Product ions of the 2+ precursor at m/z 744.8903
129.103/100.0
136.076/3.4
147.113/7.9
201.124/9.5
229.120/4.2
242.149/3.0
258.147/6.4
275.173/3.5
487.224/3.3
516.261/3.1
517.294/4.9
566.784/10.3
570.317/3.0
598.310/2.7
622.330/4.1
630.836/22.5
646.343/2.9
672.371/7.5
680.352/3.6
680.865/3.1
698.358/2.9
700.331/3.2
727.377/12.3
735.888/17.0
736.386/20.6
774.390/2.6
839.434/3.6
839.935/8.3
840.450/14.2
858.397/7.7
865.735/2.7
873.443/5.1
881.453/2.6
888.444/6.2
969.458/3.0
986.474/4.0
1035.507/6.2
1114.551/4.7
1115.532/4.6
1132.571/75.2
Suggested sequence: EVKPFNQEELQK (prob. 99%)
Mods: none
Chemical formula: C66H105N17O22
Matched intensity: 77%
Protein match: Integrase (DEACI_0319, A0A8S0WQ76)
Protein's organism: Acididesulfobacillus acetoxydans
Marked peaks: 129.103: y1-H2O, 1132.571: y9, 630.836: y10^2+, 736.386: precursor-NH3^2+, 735.888: precursor-H2O^2+, 566.784: y9^2+, 201.124: a2, 147.113: y1, 258.147: y2-NH3, 888.444: y7, 1035.507: y8, 517.294: y4, 1114.551: y9-H2O, 1115.532: y9-NH3, 229.120: b2, 622.330: y10-NH3^2+, 275.173: y2, 242.149: internal-LQ, 698.358: b6-NH3, 646.343: y5, 774.390: y6

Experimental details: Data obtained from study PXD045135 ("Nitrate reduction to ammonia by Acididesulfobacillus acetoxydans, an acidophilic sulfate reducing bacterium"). Species sampled: Acididesulfobacillus acetoxydans. Sample details: strain: DSM 29876; material: cells; medium: anoxic basal medium with glycerol and yeast extract; time: mid-exponential phase; treatment: nitrate as electron acceptor (20 mM nitrate). The sample was digested using trypsin. Mass spectrometer: Orbitrap Exploris 480. Fragmentation method: HCD.